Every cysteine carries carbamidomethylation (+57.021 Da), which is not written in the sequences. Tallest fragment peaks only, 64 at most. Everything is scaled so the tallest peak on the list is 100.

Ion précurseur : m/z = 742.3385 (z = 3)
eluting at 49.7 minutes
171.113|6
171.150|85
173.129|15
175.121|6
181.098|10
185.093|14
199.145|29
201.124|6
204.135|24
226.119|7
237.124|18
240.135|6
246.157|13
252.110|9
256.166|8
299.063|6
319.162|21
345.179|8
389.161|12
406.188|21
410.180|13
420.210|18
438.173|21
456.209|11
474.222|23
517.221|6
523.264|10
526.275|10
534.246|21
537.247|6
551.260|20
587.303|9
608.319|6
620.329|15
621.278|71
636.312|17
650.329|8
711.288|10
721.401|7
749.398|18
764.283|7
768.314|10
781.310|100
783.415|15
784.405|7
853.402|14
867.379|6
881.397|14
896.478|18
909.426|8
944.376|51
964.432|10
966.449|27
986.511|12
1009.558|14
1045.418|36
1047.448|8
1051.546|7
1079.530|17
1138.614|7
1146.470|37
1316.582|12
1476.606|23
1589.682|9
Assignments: 171.113 [internal GI], 171.150 [a2], 199.145 [b2], 246.157 [y2], 252.110 [internal NH], 256.166 [b3], 389.161 [y3-NH3], 406.188 [y3], 438.173 [internal GENH], 517.221 [y4-NH3], 534.246 [y4], 608.319 [a6], 621.278 [y5], 636.312 [b6], 721.401 [a7], 749.398 [b7], 764.283 [y6-NH3], 781.310 [y6], 909.426 [b8], 944.376 [y7], 966.449 [b9], 1045.418 [y8], 1079.530 [b10], 1146.470 [y9], 1316.582 [y11], 1476.606 [y12], 1589.682 [y13]
Top hit: VVGENHICGITTYCSQCGR[Methyl] (0.75)

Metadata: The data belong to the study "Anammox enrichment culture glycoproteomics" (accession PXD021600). Organisms in this study: Candidatus Kuenenia stuttgartensis and Candidatus Brocadia sapporoensis. The study characterises the surface-layer protein glycosylation of anammox bacteria, mainly Ca. Kuenenia stuttgartiensis, using a new untargeted glycoproteomics approach that bins glycan masses from high-resolution shotgun proteomics data. Enrichment culture biomass and a gel-isolated putative surface-layer protein of Ca. Brocadia sapporoensis were analysed. Protease for the digest: trypsin. The instrument in this experiment was Q Exactive; ions were fragmented by HCD.